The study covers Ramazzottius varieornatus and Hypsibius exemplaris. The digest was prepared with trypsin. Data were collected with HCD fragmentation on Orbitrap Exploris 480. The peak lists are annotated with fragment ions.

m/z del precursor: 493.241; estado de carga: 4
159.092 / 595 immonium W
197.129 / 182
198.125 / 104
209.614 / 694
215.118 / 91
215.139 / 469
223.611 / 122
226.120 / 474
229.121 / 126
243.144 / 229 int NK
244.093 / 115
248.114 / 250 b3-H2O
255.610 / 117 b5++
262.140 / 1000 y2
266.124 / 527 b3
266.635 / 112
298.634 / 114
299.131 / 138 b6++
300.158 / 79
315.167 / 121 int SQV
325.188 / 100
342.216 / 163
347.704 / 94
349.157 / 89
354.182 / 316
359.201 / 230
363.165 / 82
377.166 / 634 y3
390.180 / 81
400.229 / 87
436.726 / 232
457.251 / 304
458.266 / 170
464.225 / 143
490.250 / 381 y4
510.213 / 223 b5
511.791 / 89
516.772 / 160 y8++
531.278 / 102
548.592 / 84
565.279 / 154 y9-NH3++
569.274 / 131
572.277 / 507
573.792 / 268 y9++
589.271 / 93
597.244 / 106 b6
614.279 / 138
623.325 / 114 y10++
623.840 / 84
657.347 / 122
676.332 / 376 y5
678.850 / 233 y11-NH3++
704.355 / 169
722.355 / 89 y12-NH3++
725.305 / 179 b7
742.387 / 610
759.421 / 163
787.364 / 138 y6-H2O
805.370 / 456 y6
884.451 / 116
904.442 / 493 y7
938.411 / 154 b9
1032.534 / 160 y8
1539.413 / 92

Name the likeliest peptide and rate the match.
  GAHPM[Oxidation]SQVNKVEWLDDK, 0.99

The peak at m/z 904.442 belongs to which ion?
That peak, m/z 904.442, is y7: the last 7 residues (VEWLDDK), charge 1+.

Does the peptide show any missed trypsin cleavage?
Total missed: 1 (after K10).

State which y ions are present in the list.
y2, y3, y4, y5, y6, y7, y8, y9 and y10.

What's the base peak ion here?
The ion y2 gives the peak at m/z 262.140; it corresponds to the last 2 residues (DK), charge 1+.